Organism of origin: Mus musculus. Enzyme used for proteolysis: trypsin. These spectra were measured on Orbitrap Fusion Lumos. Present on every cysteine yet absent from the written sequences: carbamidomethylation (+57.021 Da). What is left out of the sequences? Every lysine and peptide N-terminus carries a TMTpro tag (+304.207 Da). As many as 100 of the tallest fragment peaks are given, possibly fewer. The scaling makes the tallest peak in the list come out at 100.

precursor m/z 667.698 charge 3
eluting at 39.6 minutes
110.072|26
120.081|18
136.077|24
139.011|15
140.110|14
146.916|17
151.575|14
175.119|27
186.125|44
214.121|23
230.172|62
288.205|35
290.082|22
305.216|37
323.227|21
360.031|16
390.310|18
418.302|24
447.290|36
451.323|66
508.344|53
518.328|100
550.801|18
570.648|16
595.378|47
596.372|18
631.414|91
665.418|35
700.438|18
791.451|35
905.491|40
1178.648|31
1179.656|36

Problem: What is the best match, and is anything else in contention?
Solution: AAALCNVCELSGK
How sure: 99%
Other candidates: none found

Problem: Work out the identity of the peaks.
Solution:
  518.328 b3
  631.414 b4
  451.323 y1
  508.344 y2
  595.378 y3
  186.125 internal-NV-CO
  905.491 b6
  305.216 tag ion
  447.290 b2
  791.451 b5
  214.121 internal-NV
  290.082 internal-CE

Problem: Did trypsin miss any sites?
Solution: Missed cleavages: none.

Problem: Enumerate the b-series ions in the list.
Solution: b2, b3, b4, b5 and b6.

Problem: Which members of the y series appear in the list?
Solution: y1, y2 and y3.

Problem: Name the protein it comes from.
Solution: Trafficking protein particle complex subunit 11 (Trappc11, B2RXC1), residues 158 to 170.